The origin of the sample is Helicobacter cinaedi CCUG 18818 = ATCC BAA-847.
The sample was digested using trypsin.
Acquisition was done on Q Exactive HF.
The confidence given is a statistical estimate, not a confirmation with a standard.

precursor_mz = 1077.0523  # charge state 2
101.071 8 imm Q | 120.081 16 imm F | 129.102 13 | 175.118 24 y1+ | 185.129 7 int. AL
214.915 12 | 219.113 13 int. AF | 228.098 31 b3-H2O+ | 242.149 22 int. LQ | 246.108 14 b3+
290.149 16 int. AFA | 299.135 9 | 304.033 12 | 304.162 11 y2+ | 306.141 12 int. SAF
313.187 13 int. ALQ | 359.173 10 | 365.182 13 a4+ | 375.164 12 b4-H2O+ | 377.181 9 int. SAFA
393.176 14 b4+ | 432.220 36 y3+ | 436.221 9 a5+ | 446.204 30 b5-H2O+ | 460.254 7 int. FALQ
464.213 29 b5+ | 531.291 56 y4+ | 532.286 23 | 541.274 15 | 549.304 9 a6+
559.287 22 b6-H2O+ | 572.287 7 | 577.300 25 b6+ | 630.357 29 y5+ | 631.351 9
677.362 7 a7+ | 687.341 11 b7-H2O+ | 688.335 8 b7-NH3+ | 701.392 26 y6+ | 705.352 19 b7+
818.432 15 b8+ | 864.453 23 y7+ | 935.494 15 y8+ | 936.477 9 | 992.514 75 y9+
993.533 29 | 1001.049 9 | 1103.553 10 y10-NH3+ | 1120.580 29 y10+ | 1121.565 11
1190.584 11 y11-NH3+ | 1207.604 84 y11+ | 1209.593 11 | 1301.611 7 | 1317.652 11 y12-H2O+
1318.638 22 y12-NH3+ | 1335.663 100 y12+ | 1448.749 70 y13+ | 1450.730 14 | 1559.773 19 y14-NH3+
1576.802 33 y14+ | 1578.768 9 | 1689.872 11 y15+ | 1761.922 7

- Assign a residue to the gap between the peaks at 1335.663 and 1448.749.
  Taking the difference yields 113.086, in agreement with leucine or isoleucine (L/I), residue mass 113.084.

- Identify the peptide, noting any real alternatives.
  SSAFALQIQSQGAYAVVQER (99%)

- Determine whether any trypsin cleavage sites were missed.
  No site was missed.

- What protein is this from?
  Glutathione-regulated potassium-efflux system protein (kefB, A0AAI8MPT9), residues 525 to 544 (not unique: other genes encoding it, 1).